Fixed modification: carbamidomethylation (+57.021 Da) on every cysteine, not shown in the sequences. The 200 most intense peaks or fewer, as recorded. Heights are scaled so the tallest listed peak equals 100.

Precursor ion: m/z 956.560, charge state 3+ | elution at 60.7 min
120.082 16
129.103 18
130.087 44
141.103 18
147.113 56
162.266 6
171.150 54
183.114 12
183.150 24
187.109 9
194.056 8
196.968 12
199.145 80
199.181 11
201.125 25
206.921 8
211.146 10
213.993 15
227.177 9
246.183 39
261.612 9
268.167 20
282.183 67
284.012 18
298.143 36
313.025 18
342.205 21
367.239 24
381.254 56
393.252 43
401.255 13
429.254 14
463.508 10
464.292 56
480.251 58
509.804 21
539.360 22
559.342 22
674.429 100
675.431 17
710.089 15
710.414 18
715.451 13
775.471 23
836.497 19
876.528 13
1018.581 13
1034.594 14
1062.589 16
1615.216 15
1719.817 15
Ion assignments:
147.113	y1
246.183	y2
393.252	y3
464.292	y4
674.429	y6
775.471	y7
876.528	y8
1034.594	y10
129.103	y1-H2O
130.087	y1-NH3
268.167	internal VPA
282.183	internal PIA
298.143	internal PAE
342.205	internal LLD
429.254	internal PIAF
120.082	Imm-F
675.431	y6 13C
Proposed peptide: [Carbamyl]-VVLSVPAEVTVILLDIEGTTTPIAFVK
Estimated confidence: 0.90
Could also be: -
Molecular formula: C133H223N29O40; Monoisotopic mass: 2866.6307 Da; Matched intensity: 46%; Backbone bonds with an ion: 8 of 26; Source protein: Enolase-phosphatase E1 (ENOPH1, Q9UHY7); Position in protein: 2-28; Protein's organism: Homo sapiens; Measured neutral mass: 2866.658 Da

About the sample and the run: The sample was prepared from Homo sapiens. Proteolytic enzyme: trypsin. Fragmentation method: HCD.